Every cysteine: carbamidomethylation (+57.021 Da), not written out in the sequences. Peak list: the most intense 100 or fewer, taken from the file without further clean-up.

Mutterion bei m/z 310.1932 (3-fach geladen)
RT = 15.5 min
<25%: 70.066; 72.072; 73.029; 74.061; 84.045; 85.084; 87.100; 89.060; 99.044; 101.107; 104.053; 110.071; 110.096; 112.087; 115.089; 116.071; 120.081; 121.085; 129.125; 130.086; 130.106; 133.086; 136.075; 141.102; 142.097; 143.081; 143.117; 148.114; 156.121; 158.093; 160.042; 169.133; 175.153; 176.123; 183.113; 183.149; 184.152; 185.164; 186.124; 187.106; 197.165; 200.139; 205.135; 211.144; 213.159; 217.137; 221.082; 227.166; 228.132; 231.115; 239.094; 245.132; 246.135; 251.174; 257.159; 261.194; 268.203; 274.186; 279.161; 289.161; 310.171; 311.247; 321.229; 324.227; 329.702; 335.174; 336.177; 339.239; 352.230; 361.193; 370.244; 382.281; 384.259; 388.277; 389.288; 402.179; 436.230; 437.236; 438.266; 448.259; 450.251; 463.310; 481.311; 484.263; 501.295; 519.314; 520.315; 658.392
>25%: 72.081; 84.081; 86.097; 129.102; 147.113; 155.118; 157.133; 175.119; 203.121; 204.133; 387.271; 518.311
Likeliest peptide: AAKPLLMGK
Chance of being right: 99%
Elemental formula: C42H77N11O10S
Mass error: +0.2 ppm
Intensity explained: 39%
From protein: Retinal-specific phospholipid-transporting ATPase ABCA4 (Abca4, O35600)
Residues whose order the peaks leave open: P4-L5
Fragment annotation:
  70.066 immonium P
  74.061 y1 2+
  84.081 immonium K-NH3
  85.084 immonium K-NH3 M+1
  86.097 immonium L/I
  87.100 immonium L/I M+1
  101.107 immonium K
  104.053 immonium M
  115.089 a2
  129.102 y1-H2O
  130.086 y1-NH3
  130.106 y1-H2O M+1
  143.081 b2
  147.113 y1
  186.124 y2-H2O
  187.106 y2-NH3
  204.133 y2
  205.135 y2 M+1
  324.227 int PLL
  329.702 y6 2+
  335.174 y3
  336.177 y3 M+1
  339.239 int KPL
  448.259 y4
  463.310 b5-H2O
  481.311 b5
  658.392 y6

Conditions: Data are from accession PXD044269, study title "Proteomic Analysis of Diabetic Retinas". Organism of origin: Mus musculus. The study asks how diabetes changes the retinal proteome and O-glycoproteome in mice. Retinas from streptozotocin-induced diabetic and vehicle-treated control mice were taken 12 weeks after injection and analysed by global GeLC-MS/MS proteomics, with a separate O-glycan enriched workflow. The sample: strain: C57BL/6J; material: retina; extract: global proteome (no glycan enrichment). The proteins underwent trypsin digestion. Which instrument and fragmentation? LTQ Orbitrap Velos and HCD.